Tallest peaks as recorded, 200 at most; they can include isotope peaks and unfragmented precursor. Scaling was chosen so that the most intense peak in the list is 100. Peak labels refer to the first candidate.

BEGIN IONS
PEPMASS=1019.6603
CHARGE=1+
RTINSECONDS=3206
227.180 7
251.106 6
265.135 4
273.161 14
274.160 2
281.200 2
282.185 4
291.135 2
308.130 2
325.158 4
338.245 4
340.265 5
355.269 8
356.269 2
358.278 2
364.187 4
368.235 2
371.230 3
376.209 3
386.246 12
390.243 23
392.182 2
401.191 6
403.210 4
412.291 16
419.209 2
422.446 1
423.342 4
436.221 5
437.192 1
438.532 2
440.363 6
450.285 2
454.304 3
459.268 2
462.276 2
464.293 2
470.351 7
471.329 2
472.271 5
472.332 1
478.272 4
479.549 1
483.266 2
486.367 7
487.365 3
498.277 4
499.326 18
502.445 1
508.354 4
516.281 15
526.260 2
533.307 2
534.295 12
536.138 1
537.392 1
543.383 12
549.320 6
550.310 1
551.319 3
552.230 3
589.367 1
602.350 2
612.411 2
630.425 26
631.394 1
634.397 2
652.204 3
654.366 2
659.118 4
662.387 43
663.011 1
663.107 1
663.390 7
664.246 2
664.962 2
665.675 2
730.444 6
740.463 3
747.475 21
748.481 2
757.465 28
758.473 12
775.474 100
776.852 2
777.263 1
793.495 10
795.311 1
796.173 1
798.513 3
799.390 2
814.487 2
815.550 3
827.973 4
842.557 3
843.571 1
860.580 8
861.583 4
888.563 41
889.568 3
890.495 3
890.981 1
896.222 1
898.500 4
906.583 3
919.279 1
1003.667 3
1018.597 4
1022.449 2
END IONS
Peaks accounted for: 227.180: b2, 251.106: int(YS), 273.161: int(SGK), 274.160: int(SGK) 13C, 308.130: int(YSG), 340.265: y3-H2O, 355.269: int(KLL), 356.269: int(KLL) 13C, 358.278: y3, 364.187: int(IYS), 386.246: int(SGKL), 390.243: b3, 412.291: int(GKLL), 436.221: int(YSGK), 459.268: b4-H2O, 486.367: y4, 487.365: y4 13C, 516.281: b5-H2O, 534.295: b5, 543.383: y5, 612.411: y6-H2O, 630.425: y6, 634.397: a6, 662.387: b6, 663.390: b6 13C, 747.475: a7, 748.481: a7 13C, 757.465: b7-H2O, 758.473: b7-H2O 13C, 775.474: b7, 793.495: y7, 860.580: a8, 861.583: a8 13C, 888.563: b8, 889.568: b8 13C, 906.583: y8
Ranking:
1. LIYSGKLLL, near certain
Mods: none; Mass error: +10.2 ppm; Order taken from the database: none

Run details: Sample from Homo sapiens. The sample: material: pancreatic islets; clinical group: non-diabetic donor; treatment: none (untreated); extract: HLA class I-bound peptides (W6/32 immunoprecipitation). The experiment did not involve protease digestion of the sample. Instrument of acquisition: timsTOF SCP.